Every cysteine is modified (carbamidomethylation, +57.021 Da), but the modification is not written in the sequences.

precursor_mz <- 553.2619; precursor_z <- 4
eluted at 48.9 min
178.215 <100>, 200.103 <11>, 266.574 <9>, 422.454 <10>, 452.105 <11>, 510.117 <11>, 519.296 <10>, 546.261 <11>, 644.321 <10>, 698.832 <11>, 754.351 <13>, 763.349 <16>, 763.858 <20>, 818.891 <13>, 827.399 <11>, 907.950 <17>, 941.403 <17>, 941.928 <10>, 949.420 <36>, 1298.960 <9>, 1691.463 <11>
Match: AAGIDEQENWHEGK(+114.04)ENIR
How sure: highly likely, 90%
Modified residues: a diglycine remnant of ubiquitin on K14; Calculated mass: 2209.0148 Da; Error: +1.7 ppm; Share of listed intensity explained: 30%; Cleavages seen: 5 of 17; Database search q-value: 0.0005; Protein's organism: Homo sapiens; Precursor neutral mass: 2209.018 Da; Residues whose order the peaks leave open: A1-G3, D5-E6, N9-R18
Marked peaks: y14++ = 949.42, y11++ = 763.35, y12-NH3++ = 818.89, y11-H2O++ = 754.35, y10++ = 698.83, y12++ = 827.40, b3 = 200.10

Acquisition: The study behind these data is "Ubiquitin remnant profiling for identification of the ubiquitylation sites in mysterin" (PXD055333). The origin of the sample is Homo sapiens. Sample conditions: strain: HEK293T; material: cells; genotype: mysterin RING finger and RZ finger mutant (H4014N/H4509A) overexpression; extract: K-ε-GG ubiquitin remnant peptide enrichment. Digestion: trypsin. The instrument was Orbitrap Fusion Lumos, and the fragmentation method was HCD.